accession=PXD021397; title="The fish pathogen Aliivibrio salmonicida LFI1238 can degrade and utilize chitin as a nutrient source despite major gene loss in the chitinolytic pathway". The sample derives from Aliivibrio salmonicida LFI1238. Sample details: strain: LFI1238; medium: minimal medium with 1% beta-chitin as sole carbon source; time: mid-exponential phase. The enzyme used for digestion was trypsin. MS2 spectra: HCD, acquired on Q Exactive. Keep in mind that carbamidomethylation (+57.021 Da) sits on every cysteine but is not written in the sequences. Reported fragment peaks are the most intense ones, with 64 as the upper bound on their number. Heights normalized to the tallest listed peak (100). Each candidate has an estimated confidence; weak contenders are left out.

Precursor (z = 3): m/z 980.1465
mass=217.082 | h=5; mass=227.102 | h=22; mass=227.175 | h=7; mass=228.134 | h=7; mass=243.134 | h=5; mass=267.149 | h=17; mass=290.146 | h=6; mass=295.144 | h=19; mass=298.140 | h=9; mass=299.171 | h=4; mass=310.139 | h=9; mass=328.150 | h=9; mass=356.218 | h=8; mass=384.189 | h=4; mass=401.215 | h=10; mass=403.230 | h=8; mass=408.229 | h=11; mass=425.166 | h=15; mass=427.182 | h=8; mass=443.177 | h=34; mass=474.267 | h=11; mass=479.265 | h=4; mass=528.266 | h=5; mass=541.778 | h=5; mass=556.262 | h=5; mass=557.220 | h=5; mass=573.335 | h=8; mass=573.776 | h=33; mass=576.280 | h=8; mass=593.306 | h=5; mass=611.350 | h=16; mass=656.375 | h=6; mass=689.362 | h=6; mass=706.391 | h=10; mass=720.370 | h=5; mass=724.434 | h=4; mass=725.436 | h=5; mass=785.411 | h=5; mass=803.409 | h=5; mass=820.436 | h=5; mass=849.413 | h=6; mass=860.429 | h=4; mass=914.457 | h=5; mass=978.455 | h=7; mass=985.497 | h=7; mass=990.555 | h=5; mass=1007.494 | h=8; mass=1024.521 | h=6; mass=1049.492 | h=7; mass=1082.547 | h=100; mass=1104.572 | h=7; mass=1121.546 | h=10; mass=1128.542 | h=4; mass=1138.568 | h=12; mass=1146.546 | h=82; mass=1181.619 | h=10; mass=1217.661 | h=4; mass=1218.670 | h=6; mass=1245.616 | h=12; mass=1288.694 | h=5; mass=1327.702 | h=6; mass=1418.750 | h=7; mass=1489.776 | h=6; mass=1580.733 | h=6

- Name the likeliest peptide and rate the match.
  FFLANLNGFNPETDIVPAEEM(ox)VALDR - 99%

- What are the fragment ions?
  217.082: internal TD
227.102: internal PE
228.134: internal NL
267.149: a2+
290.146: y2+
295.144: b2+
298.140: internal PAE
299.171: internal LAN
310.139: internal PET-H2O
328.150: internal PET
403.230: y3+
408.229: b3+
427.182: internal PAEE
443.177: internal PETD
474.267: y4+
479.265: b4+
541.778: y10-CH4SO++
556.262: internal PETDI
573.335: y5+
573.776: y10++
576.280: b5-NH3+
593.306: b5+
656.375: y6-CH4SO+
689.362: b6-NH3+
706.391: b6+
720.370: y6+
785.411: y7-CH4SO+
803.409: b7-NH3+
820.436: b7+
849.413: y7+
860.429: b8-NH3+
914.457: y8-CH4SO+
978.455: y8+
985.497: y9-CH4SO+
1007.494: b9-NH3+
1024.521: b9+
1049.492: y9+
1082.547: y10-CH4SO+
1121.546: b10-NH3+
1128.542: y10-H2O+
1138.568: b10+
1146.546: y10+
1181.619: y11-CH4SO+
1245.616: y11+
1580.733: b14+

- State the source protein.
  Isoleucine--tRNA ligase (ileS, B6EMY6), residues 676 to 701.

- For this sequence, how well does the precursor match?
  Calculation gives m/z 980.1479, hence an error of -1.4 ppm.

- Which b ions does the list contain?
  b2, b3, b4, b5, b6, b7, b9, b10 and b14.